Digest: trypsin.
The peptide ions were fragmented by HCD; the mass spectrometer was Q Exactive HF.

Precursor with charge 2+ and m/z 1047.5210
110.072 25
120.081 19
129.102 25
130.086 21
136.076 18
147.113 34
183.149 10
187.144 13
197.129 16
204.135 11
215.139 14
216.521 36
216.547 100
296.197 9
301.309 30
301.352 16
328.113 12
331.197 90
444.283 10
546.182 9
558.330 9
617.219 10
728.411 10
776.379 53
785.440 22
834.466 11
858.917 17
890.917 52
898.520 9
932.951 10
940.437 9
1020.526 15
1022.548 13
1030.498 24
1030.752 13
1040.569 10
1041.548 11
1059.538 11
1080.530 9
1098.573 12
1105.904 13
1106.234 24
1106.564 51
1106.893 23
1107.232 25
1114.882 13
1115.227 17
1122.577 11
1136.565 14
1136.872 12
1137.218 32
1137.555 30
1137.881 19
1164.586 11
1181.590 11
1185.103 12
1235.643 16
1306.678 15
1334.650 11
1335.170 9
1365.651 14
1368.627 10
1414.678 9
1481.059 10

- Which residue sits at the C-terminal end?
  Lysine (K)

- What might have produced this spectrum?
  {"LTVPDDM(+15.99)AANCIYLNIPSK": "99%"}

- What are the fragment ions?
  y1 at 147.113; y3 at 331.197; y4 at 444.283; y5 at 558.330; y7 at 834.466; y10 at 1164.586; y11 at 1235.643; y12 at 1306.678; y16++ at 890.917; y17++ at 940.437; b2 at 215.139; y1-H2O at 129.102; y1-NH3 at 130.086; y16-CH4SO++ at 858.917; b2-H2O at 197.129; b3-H2O at 296.197; a2 at 187.144; int PDD at 328.113; int PDDM(+15.99)A at 546.182; int PDDM(+15.99)AA at 617.219; immonium Y at 136.076